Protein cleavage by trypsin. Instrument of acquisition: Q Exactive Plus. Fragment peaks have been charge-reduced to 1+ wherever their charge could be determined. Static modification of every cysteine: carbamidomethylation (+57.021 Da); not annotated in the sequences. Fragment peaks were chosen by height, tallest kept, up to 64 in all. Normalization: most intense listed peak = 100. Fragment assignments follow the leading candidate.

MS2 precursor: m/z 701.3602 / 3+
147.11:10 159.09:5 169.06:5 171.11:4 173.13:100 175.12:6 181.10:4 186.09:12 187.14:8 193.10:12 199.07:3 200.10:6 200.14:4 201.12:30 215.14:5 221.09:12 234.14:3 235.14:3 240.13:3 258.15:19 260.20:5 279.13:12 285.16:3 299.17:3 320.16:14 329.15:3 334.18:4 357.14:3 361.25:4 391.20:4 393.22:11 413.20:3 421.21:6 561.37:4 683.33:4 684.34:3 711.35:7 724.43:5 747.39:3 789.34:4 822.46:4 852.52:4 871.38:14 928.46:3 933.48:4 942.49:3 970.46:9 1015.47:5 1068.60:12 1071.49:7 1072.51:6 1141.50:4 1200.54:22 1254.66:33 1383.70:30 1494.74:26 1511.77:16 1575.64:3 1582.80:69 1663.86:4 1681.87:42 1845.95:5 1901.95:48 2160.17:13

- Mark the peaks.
  147.11: y(1) | 260.20: y(2) | 361.25: y(3) | 561.37: y(5) | 724.43: y(6) | 852.52: y(7) | 1068.60: y(9) | 1254.66: y(11) | 1383.70: y(12) | 1511.77: y(13) | 1582.80: y(14) | 1681.87: y(15) | 1901.95: y(17) | 201.12: b(2) | 258.15: b(3) | 421.21: b(4) | 1494.74: y(13)-NH3 | 747.39: y(13)-H2O²⁺ | 1663.86: y(15)-H2O | 240.13: b(3)-H2O | 173.13: a(2) | 393.22: a(4) | 171.11: LG internal | 187.14: LT-CO internal | 193.10: GY-CO internal | 200.10: AQ internal | 215.14: LT internal | 221.09: GY internal | 299.17: VAQ internal | 320.16: GYV internal | 329.15: AQE internal | 334.18: LGY internal | 391.20: GYVA internal

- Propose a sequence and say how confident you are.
  SLGYVAQEGESEKYSLTLK [99%]